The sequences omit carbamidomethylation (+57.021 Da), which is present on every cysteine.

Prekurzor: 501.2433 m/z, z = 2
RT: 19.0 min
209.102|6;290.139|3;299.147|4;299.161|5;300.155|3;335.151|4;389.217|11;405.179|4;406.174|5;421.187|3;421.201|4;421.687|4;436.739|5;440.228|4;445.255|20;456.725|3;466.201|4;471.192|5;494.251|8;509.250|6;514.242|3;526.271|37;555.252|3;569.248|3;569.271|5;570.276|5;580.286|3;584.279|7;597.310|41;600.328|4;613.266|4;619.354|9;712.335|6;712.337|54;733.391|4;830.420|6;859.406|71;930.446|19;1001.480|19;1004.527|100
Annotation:
| m/z | ion |
|---|---|
| 389.217 | y3 +VDR |
| 526.271 | y4 +H |
| 597.310 | y5 +A |
| 299.161 | y5(2+) |
| 859.406 | y7 +FD |
| 930.446 | y8 +A |
| 405.179 | b4 |
| 613.266 | b6 +AH |
| 712.337 | b7 +V |
| 509.250 | y4-17 |
| 580.286 | y5-17 |
| 421.201 | y7-18(2+) |
| 421.687 | y7-17(2+) |
| 456.725 | y8-18(2+) |
| 1001.480 | parent |
| 209.102 | internal AH |
Best candidate: AAFDAHVDR, 99%
PTMs: none
Theoretical neutral mass: 1000.4726 Da
Explained intensity: 57%
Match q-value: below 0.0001
Source protein: DUF2939 domain-containing protein (CCNA_00039, A0A0H3C4C3)
Position in protein: 46-54
Protein's organism: Caulobacter vibrioides
Observed mass: 1000.472 Da

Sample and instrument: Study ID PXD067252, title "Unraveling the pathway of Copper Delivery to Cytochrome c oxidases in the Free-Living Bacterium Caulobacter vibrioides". The sample was obtained from Caulobacter vibrioides NA1000. Conditions of this sample: strain: NA1000; material: whole cells. Digested with trypsin. The instrument in this experiment was timsTOF Pro.